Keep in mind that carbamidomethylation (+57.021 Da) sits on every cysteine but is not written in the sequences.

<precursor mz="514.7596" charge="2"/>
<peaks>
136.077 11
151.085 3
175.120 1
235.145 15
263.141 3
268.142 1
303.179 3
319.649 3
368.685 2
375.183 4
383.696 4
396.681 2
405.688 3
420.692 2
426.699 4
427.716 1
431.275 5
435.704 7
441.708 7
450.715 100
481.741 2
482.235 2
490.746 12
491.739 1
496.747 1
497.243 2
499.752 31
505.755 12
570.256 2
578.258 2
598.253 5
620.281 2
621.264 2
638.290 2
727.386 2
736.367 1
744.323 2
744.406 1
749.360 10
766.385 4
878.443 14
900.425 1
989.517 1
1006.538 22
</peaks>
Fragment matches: -
First choice: unidentified
Observed mass: 1027.505 Da

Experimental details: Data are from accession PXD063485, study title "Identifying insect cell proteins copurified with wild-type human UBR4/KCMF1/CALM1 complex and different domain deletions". The biological material was derived from Trichoplusia ni. The sample: strain: High Five cells; material: purified recombinant human UBR4/KCMF1/CALM1 complex with copurified insect proteins; extract: HisTrap affinity and size-exclusion purification. The peptides come from proteins digested with trypsin. Acquired on Orbitrap Exploris 480 with HCD.